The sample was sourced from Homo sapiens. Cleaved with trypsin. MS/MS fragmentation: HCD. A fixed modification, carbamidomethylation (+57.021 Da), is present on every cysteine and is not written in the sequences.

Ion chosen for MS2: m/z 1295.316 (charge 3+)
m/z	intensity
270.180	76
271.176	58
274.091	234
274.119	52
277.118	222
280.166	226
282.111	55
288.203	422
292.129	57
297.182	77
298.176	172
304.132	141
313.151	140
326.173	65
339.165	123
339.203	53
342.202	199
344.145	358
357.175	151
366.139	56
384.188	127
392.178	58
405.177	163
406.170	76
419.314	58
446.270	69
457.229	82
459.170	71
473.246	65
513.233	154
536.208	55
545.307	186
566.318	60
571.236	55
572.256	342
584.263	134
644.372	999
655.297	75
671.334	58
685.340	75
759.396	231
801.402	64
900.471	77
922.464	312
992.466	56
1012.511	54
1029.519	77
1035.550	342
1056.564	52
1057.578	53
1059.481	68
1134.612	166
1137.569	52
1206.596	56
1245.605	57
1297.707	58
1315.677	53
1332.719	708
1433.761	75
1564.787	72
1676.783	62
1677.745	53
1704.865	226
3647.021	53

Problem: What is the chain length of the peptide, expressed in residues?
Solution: A total of 34 residues.

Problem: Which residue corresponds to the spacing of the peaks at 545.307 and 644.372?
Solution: Spacing 99.065 -> valine (V), residue mass 99.068.

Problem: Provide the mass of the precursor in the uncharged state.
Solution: Mass (neutral) 3882.926 Da, computed as (m/z − 1.00728) × 3.

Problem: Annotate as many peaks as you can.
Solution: 270.18 -> int IVG, 271.18 -> y2-17, 277.12 -> int FE, 280.17 -> int PTV-18, 288.20 -> y2, 298.18 -> int PTV, 304.13 -> int VGM[Oxidation], 339.17 -> int EQV-18, 342.20 -> b3, 344.15 -> int IDD, 357.18 -> int EQV, 392.18 -> int LYD, 405.18 -> int FEQ, 406.17 -> int SGNF, 457.23 -> b4, 545.31 -> y4, 572.26 -> b5, 644.37 -> y5, 685.34 -> b6, 759.40 -> y6, 900.47 -> b8, 922.46 -> y7, 1029.52 -> b9, 1035.55 -> y8, 1134.61 -> y9, 1315.68 -> y11-17, 1332.72 -> y11, 1433.76 -> y12, 1564.79 -> y13, 1676.78 -> b15, 1704.87 -> y15-64

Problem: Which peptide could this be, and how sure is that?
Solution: DLIDDLKSELSGNFEQVIVGM[Oxidation]MTPTVLYDVQELR
Chance of being right: 0.90
Competing matches: DLIDDLKSELSGNFEQVIVGMM[Oxidation]TPTVLYDVQELR 0.10
The fragments leave the site open.

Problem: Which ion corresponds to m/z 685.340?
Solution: mz=685.340; ion=b6; description=the first 6 residues (DLIDDL), charge 1+

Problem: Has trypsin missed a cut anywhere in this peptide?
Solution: 1, namely after K7.

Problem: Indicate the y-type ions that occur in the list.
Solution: y2, y4, y5, y6, y7, y8, y9, y11, y12 and y13.

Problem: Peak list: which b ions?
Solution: b3, b4, b5, b6, b8, b9 and b15.